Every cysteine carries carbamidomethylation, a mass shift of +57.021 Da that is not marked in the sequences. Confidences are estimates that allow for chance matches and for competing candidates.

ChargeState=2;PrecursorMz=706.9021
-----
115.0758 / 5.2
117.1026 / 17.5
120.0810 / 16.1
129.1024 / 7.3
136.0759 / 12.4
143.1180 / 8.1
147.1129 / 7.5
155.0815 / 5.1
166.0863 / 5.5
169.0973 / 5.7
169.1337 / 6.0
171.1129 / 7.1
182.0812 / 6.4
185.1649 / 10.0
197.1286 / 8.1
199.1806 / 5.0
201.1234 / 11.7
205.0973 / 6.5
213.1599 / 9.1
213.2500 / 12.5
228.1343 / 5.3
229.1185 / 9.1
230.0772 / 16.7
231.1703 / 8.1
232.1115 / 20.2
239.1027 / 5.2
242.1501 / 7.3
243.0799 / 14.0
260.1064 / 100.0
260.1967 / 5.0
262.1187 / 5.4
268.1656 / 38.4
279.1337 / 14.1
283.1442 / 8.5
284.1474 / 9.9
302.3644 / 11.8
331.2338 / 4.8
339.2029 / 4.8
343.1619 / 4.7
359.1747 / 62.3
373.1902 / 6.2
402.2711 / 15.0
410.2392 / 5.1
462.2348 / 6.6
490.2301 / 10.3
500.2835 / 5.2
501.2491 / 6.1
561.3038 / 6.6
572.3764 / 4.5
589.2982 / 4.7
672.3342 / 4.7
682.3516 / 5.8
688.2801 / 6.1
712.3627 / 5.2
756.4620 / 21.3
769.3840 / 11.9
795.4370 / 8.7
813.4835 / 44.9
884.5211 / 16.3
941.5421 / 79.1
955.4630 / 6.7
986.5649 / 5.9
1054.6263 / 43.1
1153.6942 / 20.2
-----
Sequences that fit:
- VCVIGAGPSGIAAIK, almost certain
Mods: only the fixed ones; Elemental formula: C62H109N17O18S; Theoretical neutral mass: 1411.7857 Da; Mass error: +2.8 ppm; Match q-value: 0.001; Order taken from the database: V1-C2, P8-S9, G10-I11
Peak assignments: b2 (260.1064), y11 (941.5421), b3 (359.1747), y9 (813.4835), y12 (1054.6263), y8 (756.4620), a2 (232.1115), y13 (1153.6942), y10 (884.5211), y4 (402.2711), internal VI-CO (185.1649), internal VI (213.1599), internal IG-CO (143.1180), y1 (147.1129), y1-H2O (129.1024), internal IGA (242.1501), internal IG (171.1129), internal CVI (373.1902), internal GP (155.0815), y2 (260.1967), y3 (331.2338), y6 (572.3764)

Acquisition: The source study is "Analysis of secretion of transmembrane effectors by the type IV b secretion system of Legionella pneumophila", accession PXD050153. This one is from Legionella pneumophila. Peptides were generated by digestion with trypsin. The peptide ions were fragmented by HCD; the mass spectrometer was Q Exactive.